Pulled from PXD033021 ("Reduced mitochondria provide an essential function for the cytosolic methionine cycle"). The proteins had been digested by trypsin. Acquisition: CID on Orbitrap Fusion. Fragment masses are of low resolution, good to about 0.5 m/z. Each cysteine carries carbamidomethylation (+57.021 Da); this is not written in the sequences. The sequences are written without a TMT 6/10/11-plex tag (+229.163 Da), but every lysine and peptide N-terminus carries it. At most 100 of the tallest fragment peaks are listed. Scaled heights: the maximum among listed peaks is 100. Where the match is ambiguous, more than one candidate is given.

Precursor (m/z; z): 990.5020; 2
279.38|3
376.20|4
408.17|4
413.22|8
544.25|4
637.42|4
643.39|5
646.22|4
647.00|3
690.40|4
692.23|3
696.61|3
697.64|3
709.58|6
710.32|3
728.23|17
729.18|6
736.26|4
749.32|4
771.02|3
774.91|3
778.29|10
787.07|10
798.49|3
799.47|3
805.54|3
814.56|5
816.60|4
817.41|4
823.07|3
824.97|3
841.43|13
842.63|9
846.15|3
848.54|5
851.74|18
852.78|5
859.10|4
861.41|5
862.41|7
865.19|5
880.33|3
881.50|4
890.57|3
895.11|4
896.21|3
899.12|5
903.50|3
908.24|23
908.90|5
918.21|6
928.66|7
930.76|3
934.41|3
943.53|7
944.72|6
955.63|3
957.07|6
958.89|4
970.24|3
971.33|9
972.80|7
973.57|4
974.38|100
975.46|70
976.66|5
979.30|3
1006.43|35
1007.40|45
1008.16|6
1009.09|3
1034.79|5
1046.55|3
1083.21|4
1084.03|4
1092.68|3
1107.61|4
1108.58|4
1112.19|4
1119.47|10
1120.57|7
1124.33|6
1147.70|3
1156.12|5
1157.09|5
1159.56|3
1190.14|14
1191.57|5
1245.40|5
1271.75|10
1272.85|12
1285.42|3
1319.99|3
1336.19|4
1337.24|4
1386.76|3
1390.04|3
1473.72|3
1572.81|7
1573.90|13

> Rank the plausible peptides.
QCGASQIPSIDSVELF (prob. 0.99)

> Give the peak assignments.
{"408.17": "y3", "1006.43": "y9", "1119.47": "y10", "646.22": "b4", "861.41": "b6", "974.38": "b7", "1271.75": "b10", "1386.76": "b11", "1473.72": "b12", "1572.81": "b13", "975.46": "b7 isotope", "1120.57": "y10 isotope"}

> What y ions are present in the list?
y3, y9 and y10.